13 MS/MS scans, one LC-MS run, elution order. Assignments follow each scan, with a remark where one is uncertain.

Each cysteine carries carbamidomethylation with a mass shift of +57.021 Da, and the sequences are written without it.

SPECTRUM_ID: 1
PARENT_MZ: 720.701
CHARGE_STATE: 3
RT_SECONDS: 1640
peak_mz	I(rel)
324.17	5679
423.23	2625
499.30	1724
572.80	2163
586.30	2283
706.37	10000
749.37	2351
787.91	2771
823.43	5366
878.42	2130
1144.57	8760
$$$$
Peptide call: VSHVYYPGLPSHPEHELAK (0.90)
Peak labels: b3 324.17, b4 423.23, y10 2+ 572.80, b5 586.30, y13 2+ 706.37, b6 749.37, y14 2+ 787.91, y7 823.43, y10 1144.57

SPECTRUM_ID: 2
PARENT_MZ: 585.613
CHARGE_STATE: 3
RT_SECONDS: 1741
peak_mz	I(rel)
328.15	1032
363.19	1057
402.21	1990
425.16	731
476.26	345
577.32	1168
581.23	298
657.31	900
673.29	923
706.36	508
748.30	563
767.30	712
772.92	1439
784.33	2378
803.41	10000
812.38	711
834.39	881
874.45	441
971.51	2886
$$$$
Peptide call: FNYSSGQPAPETITDK (0.90)
Peak labels: int PET 328.15, y3 363.19, y7 2+ 402.21, y5 577.32, b5-H2O 581.23, y13-NH3 2+ 657.31, y6 706.36, b7-NH3 767.30, b7 784.33, y7 803.41, y8 874.45, y9 971.51

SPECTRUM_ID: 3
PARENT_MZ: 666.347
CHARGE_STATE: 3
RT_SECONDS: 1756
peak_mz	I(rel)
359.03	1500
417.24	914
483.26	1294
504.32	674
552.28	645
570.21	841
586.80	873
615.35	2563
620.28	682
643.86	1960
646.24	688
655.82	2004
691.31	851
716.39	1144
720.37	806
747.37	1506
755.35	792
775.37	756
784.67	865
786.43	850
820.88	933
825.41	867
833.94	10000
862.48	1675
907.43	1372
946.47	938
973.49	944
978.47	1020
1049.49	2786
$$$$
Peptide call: DSKPEDFNRPGHIFPLK (0.60)
Peak labels: y4 504.32, b13 2+ 747.37, b14 2+ 820.88, y14-NH3 2+ 825.41, y14 2+ 833.94

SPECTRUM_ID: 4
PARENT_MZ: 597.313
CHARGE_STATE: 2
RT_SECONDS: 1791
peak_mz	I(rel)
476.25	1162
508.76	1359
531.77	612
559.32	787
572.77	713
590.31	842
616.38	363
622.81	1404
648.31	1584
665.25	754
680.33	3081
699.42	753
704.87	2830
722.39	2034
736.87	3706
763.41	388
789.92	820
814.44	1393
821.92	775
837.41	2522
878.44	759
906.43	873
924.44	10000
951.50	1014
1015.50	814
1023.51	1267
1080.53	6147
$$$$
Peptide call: LGVSDYNNALK (0.99)
Peak labels: y10-H2O 2+ 531.77, y5 559.32, y6 722.39, y7 837.41, y8-H2O 906.43, y8 924.44, y9 1023.51, y10 1080.53
Likely also present: SGGLLDVEHDM[Oxidation]EALKR (3+), giving y5 616.38, y6 763.41, y7 878.44, y8 1015.50

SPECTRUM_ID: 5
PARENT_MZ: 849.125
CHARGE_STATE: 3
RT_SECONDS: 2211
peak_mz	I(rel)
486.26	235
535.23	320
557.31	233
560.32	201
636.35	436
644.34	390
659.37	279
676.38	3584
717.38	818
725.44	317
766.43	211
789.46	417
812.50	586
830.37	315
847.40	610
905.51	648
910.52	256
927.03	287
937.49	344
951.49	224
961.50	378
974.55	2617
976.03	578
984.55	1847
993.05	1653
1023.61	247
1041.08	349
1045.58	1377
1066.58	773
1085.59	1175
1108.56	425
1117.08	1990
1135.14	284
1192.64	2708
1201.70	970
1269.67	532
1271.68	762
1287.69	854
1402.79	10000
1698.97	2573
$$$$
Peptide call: VNVTM[Oxidation]SAQPAKPIFAGQLPFGLSR (0.90)
Peak labels: y6 676.38, y7 789.46, b8-NH3 830.37, b8 847.40, y17-NH3 2+ 905.51, b10-CH4SO 951.49, y9 974.55, y19-NH3 2+ 984.55, y19 2+ 993.05, y10 1045.58, y20 2+ 1066.58, y21-NH3 2+ 1108.56, y21 2+ 1117.08, y11 1192.64, y13 1402.79, y16 1698.97

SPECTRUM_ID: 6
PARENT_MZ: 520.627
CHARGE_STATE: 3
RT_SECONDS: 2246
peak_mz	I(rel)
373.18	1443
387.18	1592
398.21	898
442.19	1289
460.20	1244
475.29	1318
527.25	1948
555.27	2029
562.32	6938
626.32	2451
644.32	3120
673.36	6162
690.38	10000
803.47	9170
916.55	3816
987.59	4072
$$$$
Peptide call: SAVDSIALLQSNLTK (0.99)
Peak labels: b4 373.18, b5-H2O 442.19, b5 460.20, y4 475.29, b6-H2O 555.27, y5 562.32, b7-H2O 626.32, b7 644.32, y6-NH3 673.36, y6 690.38, y7 803.47, y8 916.55, y9 987.59

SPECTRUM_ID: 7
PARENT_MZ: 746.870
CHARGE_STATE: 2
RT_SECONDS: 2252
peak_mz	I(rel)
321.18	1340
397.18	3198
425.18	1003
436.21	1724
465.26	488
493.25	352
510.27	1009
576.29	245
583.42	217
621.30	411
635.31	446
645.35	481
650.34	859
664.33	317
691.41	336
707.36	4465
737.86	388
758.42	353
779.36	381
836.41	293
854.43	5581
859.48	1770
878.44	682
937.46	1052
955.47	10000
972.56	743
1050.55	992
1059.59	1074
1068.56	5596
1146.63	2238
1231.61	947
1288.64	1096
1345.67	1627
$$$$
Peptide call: FGGYLTFGTLDSSK (0.99)
Peak labels: b4 425.18, y4 436.21, b6-H2O 621.30, y6 650.34, y13-H2O 2+ 664.33, y7 707.36, prec-H2O 2+ 737.86, y8-H2O 836.41, y8 854.43, y9-H2O 937.46, y9 955.47, y10-H2O 1050.55, y10 1068.56, y11 1231.61, y12 1288.64, y13 1345.67

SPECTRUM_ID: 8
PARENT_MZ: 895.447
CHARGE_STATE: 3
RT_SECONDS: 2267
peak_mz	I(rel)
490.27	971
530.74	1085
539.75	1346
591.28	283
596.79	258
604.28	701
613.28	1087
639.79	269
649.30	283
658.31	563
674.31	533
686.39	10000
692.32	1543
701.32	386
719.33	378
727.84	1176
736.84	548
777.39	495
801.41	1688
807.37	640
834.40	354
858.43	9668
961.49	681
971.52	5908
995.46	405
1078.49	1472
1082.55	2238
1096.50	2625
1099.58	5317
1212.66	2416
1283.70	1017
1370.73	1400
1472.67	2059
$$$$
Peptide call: DFKPM[Oxidation]TASTTFASAIQIGDPVSIDR (0.90)
Peak labels: b10-H2O 2+ 539.75, b11-H2O 2+ 613.28, b12-NH3 2+ 649.30, y6 686.39, b13-H2O 2+ 692.32, b13 2+ 701.32, b14-H2O 2+ 727.84, b14 2+ 736.84, y7 801.41, b7 807.37, y8 858.43, y9 971.52, b10-H2O 1078.49, y10-NH3 1082.55, b10 1096.50, y10 1099.58, y11 1212.66, y12 1283.70, y13 1370.73, b14 1472.67

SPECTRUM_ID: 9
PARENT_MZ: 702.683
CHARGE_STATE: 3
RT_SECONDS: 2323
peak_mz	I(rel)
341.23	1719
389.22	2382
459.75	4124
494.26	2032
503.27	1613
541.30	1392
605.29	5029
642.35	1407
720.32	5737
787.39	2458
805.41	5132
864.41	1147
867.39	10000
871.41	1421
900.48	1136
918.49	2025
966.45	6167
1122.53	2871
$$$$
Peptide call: AAVLENSADLGVVFDTDVDR (0.90)
Peak labels: y3 389.22, y5 605.29, y6 720.32, y7 867.39, b9 871.41, y8 966.45, y10 1122.53

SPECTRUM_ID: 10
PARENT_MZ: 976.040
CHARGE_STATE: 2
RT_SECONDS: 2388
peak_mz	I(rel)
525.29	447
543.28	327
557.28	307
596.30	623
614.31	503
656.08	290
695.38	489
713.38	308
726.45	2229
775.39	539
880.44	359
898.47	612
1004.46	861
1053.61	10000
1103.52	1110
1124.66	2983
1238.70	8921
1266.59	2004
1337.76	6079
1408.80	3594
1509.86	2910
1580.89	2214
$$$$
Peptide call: GELAATAVNAPMVPLEVLR (0.90)
Peak labels: b6 543.28, b7-H2O 596.30, b7 614.31, b8-H2O 695.38, b8 713.38, y6 726.45, b10-H2O 880.44, b10 898.47, y9 1053.61, y10 1124.66, y11 1238.70, y12 1337.76, y13 1408.80, y14 1509.86, y15 1580.89

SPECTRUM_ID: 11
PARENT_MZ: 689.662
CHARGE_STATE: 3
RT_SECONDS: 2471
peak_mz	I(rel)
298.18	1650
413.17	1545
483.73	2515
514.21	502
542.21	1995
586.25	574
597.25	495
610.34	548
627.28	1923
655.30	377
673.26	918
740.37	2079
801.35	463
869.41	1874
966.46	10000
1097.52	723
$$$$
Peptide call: TTILPAEDEMPEIMDSFK (0.90)
Peak labels: b3-H2O 298.18, int PAED 413.17, y8 2+ 483.73, int PAEDE 542.21, int PEIMD 586.25, y5 627.28, y6 740.37, y7 869.41, y8 966.46, y9 1097.52

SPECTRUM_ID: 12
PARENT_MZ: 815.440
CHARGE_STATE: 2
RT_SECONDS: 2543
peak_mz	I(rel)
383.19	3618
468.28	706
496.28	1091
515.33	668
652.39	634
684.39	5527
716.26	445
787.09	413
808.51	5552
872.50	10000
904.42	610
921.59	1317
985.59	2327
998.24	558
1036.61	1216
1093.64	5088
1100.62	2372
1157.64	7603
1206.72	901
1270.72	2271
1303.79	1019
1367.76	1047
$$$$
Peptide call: DFPLGDLPM[Oxidation]IQVLR (0.99)
Peak labels: int PLGD 383.19, int PLGDL 496.28, y4 515.33, y12-CH4SO 2+ 652.39, y12 2+ 684.39, y7-CH4SO 808.51, y7 872.50, y8-CH4SO 921.59, y8 985.59, y9-CH4SO 1036.61, y10-CH4SO 1093.64, y9 1100.62, y10 1157.64, y11-CH4SO 1206.72, y11 1270.72, y12 1367.76

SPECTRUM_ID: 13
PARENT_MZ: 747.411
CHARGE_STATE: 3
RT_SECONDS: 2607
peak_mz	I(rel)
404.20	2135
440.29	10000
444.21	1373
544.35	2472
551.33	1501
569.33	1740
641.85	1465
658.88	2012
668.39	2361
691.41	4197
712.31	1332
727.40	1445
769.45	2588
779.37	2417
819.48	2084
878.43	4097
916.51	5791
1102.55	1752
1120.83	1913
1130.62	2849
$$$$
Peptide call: ALDSGIVAQAALDVFTVEPPVK (0.90)
Peak labels: y4 440.29, b5 444.21, y5-H2O 551.33, y5 569.33, y6 668.39, b8 727.40, y7 769.45, y8 916.51, y10 1130.62

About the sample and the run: The biological material was derived from Arabidopsis thaliana. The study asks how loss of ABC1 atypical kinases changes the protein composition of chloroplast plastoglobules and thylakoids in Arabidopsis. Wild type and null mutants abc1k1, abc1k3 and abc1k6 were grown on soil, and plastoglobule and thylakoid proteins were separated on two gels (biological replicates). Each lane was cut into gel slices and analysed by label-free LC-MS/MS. Sample conditions: strain: Col-0; time: 2.5 weeks growth; medium: soil, 16 hour photoperiod. enzyme=trypsin. MS instrument: Q Exactive.